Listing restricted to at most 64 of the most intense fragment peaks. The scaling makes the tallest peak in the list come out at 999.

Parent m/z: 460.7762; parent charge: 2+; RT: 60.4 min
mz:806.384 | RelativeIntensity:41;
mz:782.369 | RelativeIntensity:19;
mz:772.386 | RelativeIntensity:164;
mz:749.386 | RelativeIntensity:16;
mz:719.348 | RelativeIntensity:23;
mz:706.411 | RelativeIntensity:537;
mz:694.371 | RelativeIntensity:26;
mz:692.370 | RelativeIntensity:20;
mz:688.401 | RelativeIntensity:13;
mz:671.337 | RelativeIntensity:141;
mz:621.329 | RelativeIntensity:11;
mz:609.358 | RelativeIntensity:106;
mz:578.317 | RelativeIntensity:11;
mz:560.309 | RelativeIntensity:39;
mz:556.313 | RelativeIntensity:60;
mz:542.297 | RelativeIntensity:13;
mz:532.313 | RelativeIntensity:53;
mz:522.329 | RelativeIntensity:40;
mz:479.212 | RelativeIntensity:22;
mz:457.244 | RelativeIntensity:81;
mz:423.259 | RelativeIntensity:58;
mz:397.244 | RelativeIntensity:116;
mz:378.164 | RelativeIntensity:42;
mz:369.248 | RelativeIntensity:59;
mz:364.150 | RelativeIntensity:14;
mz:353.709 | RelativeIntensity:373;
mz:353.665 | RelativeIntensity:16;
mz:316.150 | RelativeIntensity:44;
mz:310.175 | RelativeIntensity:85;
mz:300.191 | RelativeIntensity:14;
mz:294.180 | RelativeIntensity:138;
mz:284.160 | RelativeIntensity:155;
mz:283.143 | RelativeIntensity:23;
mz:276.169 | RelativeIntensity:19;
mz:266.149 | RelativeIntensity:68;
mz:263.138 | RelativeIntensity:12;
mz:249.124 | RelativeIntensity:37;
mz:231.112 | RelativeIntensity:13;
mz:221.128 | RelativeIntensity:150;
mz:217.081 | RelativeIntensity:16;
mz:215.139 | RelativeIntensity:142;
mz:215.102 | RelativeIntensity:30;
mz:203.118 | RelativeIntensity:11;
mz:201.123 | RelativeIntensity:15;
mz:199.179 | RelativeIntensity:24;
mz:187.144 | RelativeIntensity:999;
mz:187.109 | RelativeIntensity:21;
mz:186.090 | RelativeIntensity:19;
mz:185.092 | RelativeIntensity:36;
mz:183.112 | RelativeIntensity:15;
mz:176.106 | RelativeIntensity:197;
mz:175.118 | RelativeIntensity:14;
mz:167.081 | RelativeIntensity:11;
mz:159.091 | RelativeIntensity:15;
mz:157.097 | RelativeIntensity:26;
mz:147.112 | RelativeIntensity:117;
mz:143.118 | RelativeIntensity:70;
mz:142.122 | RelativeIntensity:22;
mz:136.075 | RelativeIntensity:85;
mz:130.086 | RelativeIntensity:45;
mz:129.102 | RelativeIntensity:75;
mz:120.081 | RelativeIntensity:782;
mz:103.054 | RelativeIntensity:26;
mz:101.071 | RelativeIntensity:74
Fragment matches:
ion	m/z
y1-H2O+	129.10
y1-NH3+	130.09
imm(Y)	136.08
y1+	147.11
PS-CO internal	157.10
PS-H2O internal	167.08
PS internal	185.09
SV internal	187.11
a2+	187.14
b2+	215.14
PSV-H2O internal	266.15
PSV internal	284.16
b3-H2O+	294.18
SVL internal	300.19
y2+	310.18
y6++	353.71
LPSV internal	397.24
y3+	423.26
y4+	522.33
PSVLY internal	560.31
y5+	609.36
y6-H2O+	688.40
y6+	706.41
Shortlist: {"TLPSVLYK": "very high, 99%"}
Molecular formula: C44H73N9O12 | Precursor mass error: -0.0 ppm | Explained intensity: 57% | Backbone bonds with an ion: 6 of 7 | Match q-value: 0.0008 | From protein: tripeptidyl-peptidase II (AXG93_2415s1050, A0A176VXA7) | Neutral mass: 919.538 Da | Residues whose order the peaks leave open: T1-L2

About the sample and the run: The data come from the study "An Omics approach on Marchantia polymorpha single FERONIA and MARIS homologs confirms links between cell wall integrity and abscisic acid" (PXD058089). Sample from Marchantia polymorpha. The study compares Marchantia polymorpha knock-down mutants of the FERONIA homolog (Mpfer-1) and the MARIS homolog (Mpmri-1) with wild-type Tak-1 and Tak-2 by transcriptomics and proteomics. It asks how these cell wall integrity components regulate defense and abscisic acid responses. The enzyme used for digestion was trypsin. For these measurements the instrument was Q Exactive Plus and fragmentation was done by HCD.